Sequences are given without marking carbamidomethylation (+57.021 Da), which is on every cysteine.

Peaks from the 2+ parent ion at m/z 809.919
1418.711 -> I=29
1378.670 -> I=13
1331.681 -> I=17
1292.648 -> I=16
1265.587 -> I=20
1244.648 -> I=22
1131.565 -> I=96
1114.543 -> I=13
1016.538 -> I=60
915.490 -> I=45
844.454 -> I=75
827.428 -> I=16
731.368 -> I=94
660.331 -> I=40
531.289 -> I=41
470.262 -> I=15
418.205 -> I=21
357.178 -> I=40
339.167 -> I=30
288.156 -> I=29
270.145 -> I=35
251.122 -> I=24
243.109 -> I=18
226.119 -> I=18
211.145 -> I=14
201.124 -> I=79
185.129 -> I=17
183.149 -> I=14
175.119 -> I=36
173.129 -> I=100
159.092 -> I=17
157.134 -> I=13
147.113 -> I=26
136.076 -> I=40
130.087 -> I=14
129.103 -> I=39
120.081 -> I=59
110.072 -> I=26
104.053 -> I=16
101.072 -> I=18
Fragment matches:
y3 +REN	418.21
y4 +L	531.29
y5 +E	660.33
y6 +A	731.37
y7 +L	844.45
y8 +A	915.49
y9 +T	1016.54
y10 +D	1131.57
y11 +L	1244.65
y12 +S	1331.68
y13 +S	1418.71
b2 +SL	201.12
b3 +S	288.16
y7-NH3	827.43
y10-NH3	1114.54
b3-H2O	270.15
b4-H2O	357.18
b5-H2O	470.26
a2	173.13
int. AL-CO	157.13
int. AL	185.13
Top hit: SLSSLDTALAELREN
How sure: 99%
Modified residues: none | Molecular formula: C67H115N19O27 | Calculated mass: 1617.8210 Da | Share of listed intensity explained: 66% | Precursor neutral mass: 1617.823 Da | Stretches of unproven order: S1-L2, R13-N15

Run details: Species: Homo sapiens. How were the ions fragmented? By HCD.